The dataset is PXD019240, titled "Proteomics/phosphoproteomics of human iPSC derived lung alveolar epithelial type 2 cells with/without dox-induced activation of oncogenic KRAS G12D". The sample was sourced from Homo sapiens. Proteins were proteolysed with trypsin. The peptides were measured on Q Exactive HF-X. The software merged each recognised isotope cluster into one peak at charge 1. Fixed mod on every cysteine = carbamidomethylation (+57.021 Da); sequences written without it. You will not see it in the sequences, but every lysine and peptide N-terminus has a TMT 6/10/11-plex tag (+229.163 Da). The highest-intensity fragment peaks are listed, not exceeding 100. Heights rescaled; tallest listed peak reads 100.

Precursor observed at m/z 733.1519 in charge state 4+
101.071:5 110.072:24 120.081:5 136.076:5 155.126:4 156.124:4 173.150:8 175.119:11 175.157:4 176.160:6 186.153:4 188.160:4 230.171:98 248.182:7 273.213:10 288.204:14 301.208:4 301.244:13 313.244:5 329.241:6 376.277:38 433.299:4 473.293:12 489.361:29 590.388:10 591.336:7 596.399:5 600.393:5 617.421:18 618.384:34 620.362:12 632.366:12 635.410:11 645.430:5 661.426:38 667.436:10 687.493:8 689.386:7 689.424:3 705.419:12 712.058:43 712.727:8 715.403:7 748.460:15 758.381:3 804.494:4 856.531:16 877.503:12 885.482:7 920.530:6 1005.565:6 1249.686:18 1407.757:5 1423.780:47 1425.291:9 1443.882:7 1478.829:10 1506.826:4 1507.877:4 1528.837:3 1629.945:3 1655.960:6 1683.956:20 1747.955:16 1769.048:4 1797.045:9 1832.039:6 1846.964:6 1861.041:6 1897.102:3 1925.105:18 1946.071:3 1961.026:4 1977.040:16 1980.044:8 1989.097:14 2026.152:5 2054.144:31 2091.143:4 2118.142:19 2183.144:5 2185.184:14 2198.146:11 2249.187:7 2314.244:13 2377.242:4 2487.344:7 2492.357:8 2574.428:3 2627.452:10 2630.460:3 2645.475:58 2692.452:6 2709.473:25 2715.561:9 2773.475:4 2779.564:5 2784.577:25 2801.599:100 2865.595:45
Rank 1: AM[+15.9949]KDEEKM[+15.9949]EIQEMQLK
Confidence: uncertain, 55%
Also possible: AM[+15.9949]KDEEKM[+15.9949]ELQEMQLK [outside chance, 30%]
Precursor neutral mass: 2928.578 Da
Explained peaks under the best match: 101.071 is immonium Q, 230.171 is cleaved tag, 273.213 is a1, 301.208 is b1, 376.277 is y1, 489.361 is y2, 600.393 is y3-17, 617.421 is y3, 748.460 is y4, 856.531 is b4-64, 877.503 is y5, 920.530 is b4, 1005.565 is y6, 1747.955 is b9-64, 1861.041 is b10-64, 1946.071 is y12-64, 1989.097 is b11-64, 2118.142 is b12-64, 2249.187 is b13-64, 2377.242 is b14-64